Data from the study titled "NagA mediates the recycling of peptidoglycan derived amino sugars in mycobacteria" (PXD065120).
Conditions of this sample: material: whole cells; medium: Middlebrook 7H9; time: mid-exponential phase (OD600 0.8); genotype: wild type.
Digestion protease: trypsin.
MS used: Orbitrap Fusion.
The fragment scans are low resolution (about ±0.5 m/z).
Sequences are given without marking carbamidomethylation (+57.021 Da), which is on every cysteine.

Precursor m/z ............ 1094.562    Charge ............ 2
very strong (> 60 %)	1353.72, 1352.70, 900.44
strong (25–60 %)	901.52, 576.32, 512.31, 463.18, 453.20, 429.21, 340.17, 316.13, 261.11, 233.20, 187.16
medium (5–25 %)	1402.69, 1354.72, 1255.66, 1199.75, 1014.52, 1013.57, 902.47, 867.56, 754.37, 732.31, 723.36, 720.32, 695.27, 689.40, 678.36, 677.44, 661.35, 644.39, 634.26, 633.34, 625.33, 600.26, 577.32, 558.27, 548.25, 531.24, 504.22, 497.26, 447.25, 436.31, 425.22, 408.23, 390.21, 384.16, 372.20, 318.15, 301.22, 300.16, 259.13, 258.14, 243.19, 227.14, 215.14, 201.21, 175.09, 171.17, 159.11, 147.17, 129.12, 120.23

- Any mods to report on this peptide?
  Negative.

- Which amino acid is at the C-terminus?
  Lysine, K.

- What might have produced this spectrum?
  FIGEEIFPGGQLPAVEDIEK (prob. 99%)

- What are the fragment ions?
  129.12 y1-H2O, 147.17 y1, 233.20 a2, 243.19 b2-H2O, 258.14 y2-H2O, 259.13 y2-NH3, 261.11 b2, 300.16 b3-H2O, 318.15 b3, 372.20 y3-NH3, 429.21 b4-H2O, 447.25 b4, 504.22 y4, 548.25 a5, 558.27 b5-H2O, 576.32 b5, 577.32 b5 isotope, 633.34 y5, 661.35 a6, 689.40 b6, 732.31 y6, 900.44 y8, 901.52 y8 isotope, 1013.57 y9, 1014.52 y9 isotope, 1255.66 y12, 1352.70 y13, 1353.72 y13 isotope

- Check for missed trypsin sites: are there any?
  Missed cleavages: none.

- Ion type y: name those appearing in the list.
  y1, y4, y5, y6, y8, y9, y12 and y13.